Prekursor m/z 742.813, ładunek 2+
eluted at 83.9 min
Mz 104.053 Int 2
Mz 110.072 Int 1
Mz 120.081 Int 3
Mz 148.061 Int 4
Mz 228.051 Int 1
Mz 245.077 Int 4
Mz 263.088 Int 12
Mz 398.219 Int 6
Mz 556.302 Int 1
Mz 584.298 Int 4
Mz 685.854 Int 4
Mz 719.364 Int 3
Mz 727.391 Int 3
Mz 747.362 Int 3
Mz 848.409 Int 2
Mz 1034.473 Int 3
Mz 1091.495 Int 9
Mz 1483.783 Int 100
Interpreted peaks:
104.053,imm(M)
110.072,imm(H)
120.081,imm(F)
148.061,y1
245.077,y2-H2O
263.088,y2
398.219,b3
556.302,a4
584.298,b4
719.364,a5
747.362,b5
848.409,b6
1034.473,b8
1091.495,b9
Sequences that fit:
1. FLHWYTGEGMDE (99%)
Modified residues: none; Monoisotopic mass: 1483.6078 Da; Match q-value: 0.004; Order taken from the database: F1-H3, G7-E8

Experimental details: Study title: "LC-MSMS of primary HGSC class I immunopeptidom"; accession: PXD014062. Sample species: Homo sapiens. No protease was used to prepare these peptides. The mass spectrometer used for acquisition was Q Exactive HF.